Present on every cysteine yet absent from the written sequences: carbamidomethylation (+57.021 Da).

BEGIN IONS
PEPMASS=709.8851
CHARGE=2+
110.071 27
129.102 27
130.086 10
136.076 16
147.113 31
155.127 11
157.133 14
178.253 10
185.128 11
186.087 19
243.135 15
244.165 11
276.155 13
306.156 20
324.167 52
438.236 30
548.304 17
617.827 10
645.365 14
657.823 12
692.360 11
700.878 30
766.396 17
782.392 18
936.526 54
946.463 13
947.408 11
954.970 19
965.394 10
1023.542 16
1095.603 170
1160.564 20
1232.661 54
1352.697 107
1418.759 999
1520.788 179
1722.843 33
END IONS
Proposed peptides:
1. EIR(+10)EDLPVNTSK(+8), 45%
Neutral mass: 1417.756 Da
Annotation:
155.127: y1 +K(+8)
645.365: y11^2
243.135: b2 +EI
766.396: b6
1160.564: b10-NH3
700.878: precursor-H2O^2
1418.759: precursor

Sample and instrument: Material from Homo sapiens was analysed. Jurkat-PD-1-OST cells mixed with SILAC heavy (Lys8/Arg10) Raji cells plus SEE, lysed in n-dodecyl-β-maltoside, Strep-Tactin affinity purification, trypsin digestion; Orbitrap Fusion Lumos HCD data-dependent acquisition. The protease here was trypsin. Measured on Orbitrap Fusion Lumos. Where isotope peaks gave a fragment's charge, it was converted to its singly charged m/z.